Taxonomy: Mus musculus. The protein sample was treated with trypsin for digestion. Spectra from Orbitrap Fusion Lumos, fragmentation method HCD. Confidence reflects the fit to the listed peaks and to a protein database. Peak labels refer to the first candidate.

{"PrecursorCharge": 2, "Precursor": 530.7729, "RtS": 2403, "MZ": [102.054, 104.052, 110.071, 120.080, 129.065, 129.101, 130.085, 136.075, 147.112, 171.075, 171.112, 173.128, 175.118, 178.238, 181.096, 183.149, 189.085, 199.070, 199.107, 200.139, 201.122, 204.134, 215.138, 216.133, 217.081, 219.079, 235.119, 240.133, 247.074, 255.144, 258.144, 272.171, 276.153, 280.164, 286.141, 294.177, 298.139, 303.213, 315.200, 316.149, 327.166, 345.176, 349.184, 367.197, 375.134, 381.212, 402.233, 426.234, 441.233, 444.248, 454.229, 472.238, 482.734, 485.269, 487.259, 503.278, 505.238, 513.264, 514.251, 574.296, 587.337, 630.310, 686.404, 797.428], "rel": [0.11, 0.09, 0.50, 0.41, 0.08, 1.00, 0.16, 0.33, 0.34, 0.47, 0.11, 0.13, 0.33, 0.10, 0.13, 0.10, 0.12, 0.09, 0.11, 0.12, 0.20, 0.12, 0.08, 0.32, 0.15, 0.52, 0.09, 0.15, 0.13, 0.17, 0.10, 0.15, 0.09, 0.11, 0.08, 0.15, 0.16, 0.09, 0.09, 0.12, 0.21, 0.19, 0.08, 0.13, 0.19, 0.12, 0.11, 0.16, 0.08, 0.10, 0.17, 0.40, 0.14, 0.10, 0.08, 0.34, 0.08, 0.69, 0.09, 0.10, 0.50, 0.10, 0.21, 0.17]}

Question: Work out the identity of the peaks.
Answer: 129.101 y1-H2O, 219.079 a2, 587.337 y5, 147.112 y1, 686.404 y6, 375.134 b3, 797.428 y7-NH3, 130.085 y1-NH3, 426.234 QVPT internal, 294.177 y5++, 247.074 b2, 102.054 Imm-E, 258.144 y2-H2O, 276.153 y2, 104.052 Imm-M, 441.233 PTIE internal

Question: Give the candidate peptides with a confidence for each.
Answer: DMQVPTIEK (very strong)

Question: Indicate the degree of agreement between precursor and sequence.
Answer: Using the theoretical m/z of 530.7708, one obtains an error of +4.0 ppm.